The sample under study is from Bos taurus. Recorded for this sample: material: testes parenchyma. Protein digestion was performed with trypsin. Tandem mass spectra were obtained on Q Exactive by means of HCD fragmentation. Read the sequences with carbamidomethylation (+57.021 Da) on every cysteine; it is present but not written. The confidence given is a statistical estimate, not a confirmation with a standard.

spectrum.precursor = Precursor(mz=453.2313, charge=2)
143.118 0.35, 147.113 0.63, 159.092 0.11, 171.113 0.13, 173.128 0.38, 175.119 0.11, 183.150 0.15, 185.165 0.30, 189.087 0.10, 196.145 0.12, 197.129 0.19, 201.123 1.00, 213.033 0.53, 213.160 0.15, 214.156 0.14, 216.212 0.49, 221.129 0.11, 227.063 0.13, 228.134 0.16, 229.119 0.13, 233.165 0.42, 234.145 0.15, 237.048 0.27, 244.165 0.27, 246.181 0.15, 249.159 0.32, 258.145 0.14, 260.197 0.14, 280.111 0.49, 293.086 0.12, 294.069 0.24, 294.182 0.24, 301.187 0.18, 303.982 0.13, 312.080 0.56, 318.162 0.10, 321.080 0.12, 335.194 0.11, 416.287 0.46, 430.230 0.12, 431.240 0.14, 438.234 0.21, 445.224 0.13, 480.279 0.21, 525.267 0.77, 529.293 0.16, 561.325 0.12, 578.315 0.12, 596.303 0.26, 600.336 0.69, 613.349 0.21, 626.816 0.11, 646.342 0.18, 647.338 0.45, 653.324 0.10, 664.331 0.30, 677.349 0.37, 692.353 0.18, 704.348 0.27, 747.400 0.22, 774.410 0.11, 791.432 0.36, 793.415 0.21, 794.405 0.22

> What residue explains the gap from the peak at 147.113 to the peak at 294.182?
The difference is 147.069, which corresponds to phenylalanine (F), residue mass 147.068.

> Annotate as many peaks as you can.
147.113 is y1; 294.182 is y2; 431.240 is y3; 677.349 is y5; 229.119 is b2; 613.349 is y5-CH4SO; 201.123 is a2

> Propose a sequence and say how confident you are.
DIM(+15.99)VHFK
Posterior probability: 90%
Other contenders: -